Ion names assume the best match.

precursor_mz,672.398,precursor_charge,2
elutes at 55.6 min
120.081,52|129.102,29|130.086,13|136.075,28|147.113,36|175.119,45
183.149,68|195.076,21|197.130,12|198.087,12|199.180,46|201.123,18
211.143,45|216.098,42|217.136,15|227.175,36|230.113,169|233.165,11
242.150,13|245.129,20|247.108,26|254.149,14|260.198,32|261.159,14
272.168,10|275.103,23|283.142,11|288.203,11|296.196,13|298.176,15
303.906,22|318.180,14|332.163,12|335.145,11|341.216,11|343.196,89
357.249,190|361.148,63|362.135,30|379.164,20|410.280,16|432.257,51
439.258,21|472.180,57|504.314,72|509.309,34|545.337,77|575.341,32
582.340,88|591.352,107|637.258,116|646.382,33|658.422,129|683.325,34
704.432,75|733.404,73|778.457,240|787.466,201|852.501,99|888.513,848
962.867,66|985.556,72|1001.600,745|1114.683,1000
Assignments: 175.119 [y1], 199.180 [int(LL-CO)], 201.123 [int(IS)], 227.175 [int(LL)], 230.113 [b2], 242.150 [int(QL)], 343.196 [b3], 432.257 [y4], 439.258 [b4-NH3], 545.337 [y5], 658.422 [y6], 787.466 [y7], 888.513 [y8], 1001.600 [y9], 1114.683 [y10]
ID: TQLLTELISAVR, confident, 99%
Modified residues: none; Calculated mass: 1342.7820 Da; Matched intensity: 62%; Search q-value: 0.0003; Stretches of unproven order: T1-Q2, S9-V11

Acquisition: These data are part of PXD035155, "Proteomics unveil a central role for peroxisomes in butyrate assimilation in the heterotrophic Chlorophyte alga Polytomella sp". Sampled organism(s): Polytomella sp. SAG 198.80. Recorded for this sample: strain: SAG 198.80; material: cells; medium: HBP medium with butyrate (1 gC/L); time: exponential growth phase. The proteins had been digested by trypsin. Instrument | Q Exactive HF.